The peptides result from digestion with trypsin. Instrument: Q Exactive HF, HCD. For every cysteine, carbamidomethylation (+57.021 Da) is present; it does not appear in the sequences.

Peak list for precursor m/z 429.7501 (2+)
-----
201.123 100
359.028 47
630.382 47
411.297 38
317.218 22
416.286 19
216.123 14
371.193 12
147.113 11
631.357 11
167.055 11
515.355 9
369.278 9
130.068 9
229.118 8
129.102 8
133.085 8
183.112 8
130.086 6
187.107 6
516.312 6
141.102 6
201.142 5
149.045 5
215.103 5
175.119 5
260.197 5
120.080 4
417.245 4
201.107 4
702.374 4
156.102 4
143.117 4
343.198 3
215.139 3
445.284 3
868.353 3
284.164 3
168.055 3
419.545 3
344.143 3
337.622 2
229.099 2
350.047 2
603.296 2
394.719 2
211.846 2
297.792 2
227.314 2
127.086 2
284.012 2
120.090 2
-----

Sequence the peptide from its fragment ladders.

The uncharged mass of the precursor at m/z 429.7501 (2+) is 857.486 Da.

y series (read from the C-terminus; start 19.018, water plus a proton):
y1 147.113: +128.095 = K
y2 260.197: +113.084 = L/I
y3 317.218: +57.021 = G
y4 416.286: +99.068 = V
y5 515.355: +99.069 = V
y6 630.382: +115.027 = D
The gap from the last y ion to the whole peptide (MH+) is 228.11, which corresponds to maybe D + L/I, or E + V, or M + P; order not shown

Reading the b ions from the N-terminus, with a proton (1.007) as the start:
b2 229.118: +228.111 = maybe D + L/I, or E + V, or M + P; order not shown
b3 344.143: +115.025 = D

Combined: [228.111 Da]DVVGLK. These steps give only the mass of each gap. Each L may be isoleucine.

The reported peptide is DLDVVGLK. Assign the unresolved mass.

228.111 = DL (calculated 228.111)
The whole peptide comes to 857.486 Da, against 857.486 measured.

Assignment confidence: almost certain
Peak annotations: 147.113 y1; 260.197 y2; 317.218 y3; 416.286 y4; 515.355 y5; 630.382 y6; 229.118 b2; 344.143 b3; 129.102 y1-H2O; 130.086 y1-NH3; 201.123 a2; 187.107 int DV-CO; 215.103 int DV; 371.193 int DVVG